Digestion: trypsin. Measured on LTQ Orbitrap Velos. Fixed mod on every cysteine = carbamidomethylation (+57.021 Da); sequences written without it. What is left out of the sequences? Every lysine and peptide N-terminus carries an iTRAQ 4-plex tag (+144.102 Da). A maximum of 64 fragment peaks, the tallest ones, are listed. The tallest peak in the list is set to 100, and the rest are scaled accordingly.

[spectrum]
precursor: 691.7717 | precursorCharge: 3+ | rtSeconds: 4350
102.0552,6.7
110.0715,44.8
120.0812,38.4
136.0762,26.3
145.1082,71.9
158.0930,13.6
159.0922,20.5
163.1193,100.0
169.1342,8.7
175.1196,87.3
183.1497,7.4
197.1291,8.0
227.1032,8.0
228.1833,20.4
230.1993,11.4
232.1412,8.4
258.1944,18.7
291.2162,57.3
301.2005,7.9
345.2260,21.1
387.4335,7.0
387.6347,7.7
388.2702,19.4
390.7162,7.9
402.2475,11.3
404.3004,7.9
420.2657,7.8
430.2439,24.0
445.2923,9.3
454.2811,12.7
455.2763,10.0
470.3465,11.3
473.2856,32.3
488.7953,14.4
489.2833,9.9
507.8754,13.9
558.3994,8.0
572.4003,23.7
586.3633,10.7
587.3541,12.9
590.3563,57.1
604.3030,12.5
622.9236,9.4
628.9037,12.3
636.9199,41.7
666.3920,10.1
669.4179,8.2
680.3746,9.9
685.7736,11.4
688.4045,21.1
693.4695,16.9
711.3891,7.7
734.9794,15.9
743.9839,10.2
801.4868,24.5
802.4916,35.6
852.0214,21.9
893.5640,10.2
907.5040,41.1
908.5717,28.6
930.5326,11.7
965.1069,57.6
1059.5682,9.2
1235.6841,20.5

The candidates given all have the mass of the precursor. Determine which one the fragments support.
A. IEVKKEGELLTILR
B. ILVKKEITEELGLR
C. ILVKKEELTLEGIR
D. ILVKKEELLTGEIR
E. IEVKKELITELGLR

The answer is C, ILVKKEELTLEGIR. How many b and y ions does each candidate match? 4 for A, 15 for B, 19 for C, 16 for D and 11 for E.

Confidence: very high
Explained peaks:
* 175.1196 = y1
* 345.2260 = y3
* 587.3541 = y5
* 688.4045 = y6
* 801.4868 = y7
* 930.5326 = y8
* 1059.5682 = y9
* 666.3920 = y10^2
* 802.4916 = y11^2
* 852.0214 = y12^2
* 908.5717 = y13^2
* 258.1944 = b1
* 470.3465 = b3
* 507.8754 = b5^2
* 572.4003 = b6^2
* 636.9199 = b7^2
* 693.4695 = b8^2
* 743.9839 = b9^2
* 893.5640 = b12^2
* 158.0930 = y1-NH3
* 734.9794 = b9-H2O^2
* 230.1993 = a1
* 685.7736 = prec-H2O^3
* 102.0552 = imm E
* 145.1082 = whole tag